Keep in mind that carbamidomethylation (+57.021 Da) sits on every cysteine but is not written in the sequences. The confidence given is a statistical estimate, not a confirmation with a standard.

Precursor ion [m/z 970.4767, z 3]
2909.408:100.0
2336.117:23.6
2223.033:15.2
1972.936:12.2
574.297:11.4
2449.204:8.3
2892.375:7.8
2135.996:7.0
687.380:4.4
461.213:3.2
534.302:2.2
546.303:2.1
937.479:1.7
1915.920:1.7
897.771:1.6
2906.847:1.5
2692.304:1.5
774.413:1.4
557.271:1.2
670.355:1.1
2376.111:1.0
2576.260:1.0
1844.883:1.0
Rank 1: FANQILSYGAELDADHPGFK[hydroxyisobutyryl]DPVYR
Confidence: speculative, 35%
Observed mass: 2908.408 Da
Fragment matches:
b4 461.213
y4 534.302
a5 546.303
b5-17 557.271
b5 574.297
b6-17 670.355
b6 687.380
b7 774.413
y23^3+ 897.771
b8 937.479
y15 1844.883
y16 1915.920
y17 1972.936
y18 2135.996
y19 2223.033
y20 2336.117
b21 2376.111
y21 2449.204
prec 2909.408

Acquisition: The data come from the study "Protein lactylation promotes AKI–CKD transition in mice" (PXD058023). The sample is from Mus musculus. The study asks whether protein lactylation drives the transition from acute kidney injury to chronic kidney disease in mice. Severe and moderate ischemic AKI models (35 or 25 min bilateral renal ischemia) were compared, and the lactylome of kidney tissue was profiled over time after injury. Recorded for this sample: material: kidney. The digesting enzyme was trypsin. Acquisition instrument: timsTOF Pro. The software merged each recognised isotope cluster into one peak at charge 1.